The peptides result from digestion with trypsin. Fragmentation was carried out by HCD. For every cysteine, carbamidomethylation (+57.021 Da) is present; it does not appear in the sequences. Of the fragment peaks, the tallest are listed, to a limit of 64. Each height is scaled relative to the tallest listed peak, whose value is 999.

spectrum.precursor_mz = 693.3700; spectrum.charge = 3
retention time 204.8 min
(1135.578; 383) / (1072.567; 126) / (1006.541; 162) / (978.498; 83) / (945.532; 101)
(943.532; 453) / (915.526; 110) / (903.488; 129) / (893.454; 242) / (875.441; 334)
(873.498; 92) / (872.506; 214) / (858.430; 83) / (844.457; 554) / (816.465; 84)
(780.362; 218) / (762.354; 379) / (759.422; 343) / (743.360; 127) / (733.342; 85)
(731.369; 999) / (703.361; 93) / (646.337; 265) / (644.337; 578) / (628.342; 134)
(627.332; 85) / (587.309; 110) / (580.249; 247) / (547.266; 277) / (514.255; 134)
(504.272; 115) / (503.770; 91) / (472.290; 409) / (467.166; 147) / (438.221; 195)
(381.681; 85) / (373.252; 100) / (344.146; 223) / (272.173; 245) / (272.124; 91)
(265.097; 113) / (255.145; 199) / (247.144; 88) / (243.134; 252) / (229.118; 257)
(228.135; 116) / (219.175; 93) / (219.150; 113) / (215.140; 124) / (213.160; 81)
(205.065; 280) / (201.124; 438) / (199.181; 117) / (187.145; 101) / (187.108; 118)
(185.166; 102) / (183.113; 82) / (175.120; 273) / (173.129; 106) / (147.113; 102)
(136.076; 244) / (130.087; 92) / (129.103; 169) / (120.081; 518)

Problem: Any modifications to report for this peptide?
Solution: Yes, it carries carbamylation on the N-terminus.

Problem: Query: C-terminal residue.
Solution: That is arginine (R).

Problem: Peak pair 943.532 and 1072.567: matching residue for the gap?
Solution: Taking the difference yields 129.035, in agreement with glutamate (E), residue mass 129.043.

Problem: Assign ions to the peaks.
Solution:
m/z 175.120: y1 +R
m/z 272.173: y2 +P
m/z 472.290: y4 +SL
m/z 587.309: y5 +D
m/z 644.337: y6 +G
m/z 731.369: y7 +S
m/z 844.457: y8 +L
m/z 943.532: y9 +V
m/z 1072.567: y10 +E
m/z 467.166: b4
m/z 580.249: b5 +L
m/z 780.362: b7 +IS
m/z 893.454: b8 +L
m/z 1006.541: b9 +L
m/z 503.770: b9++
m/z 1135.578: b10 +E
m/z 255.145: y2-NH3
m/z 228.135: y4-NH3++
m/z 762.354: b7-H2O
m/z 381.681: b7-H2O++
m/z 875.441: b8-H2O
m/z 438.221: b8-H2O++
m/z 173.129: internal-IS-CO
m/z 183.113: internal-IS-H2O
m/z 185.166: internal-VL-CO
m/z 201.124: internal-IS
m/z 213.160: internal-VL
m/z 215.140: internal-LE-CO
m/z 229.118: internal-EV
m/z 243.134: internal-LE
m/z 504.272: b9++ isotope

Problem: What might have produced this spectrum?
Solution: [+43.0058]-DGHNLISLLEVLSGDSLPR (almost certain, 99%)

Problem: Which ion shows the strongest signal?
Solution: That peak, m/z 731.369, is y7: the last 7 residues (SGDSLPR), charge 1+.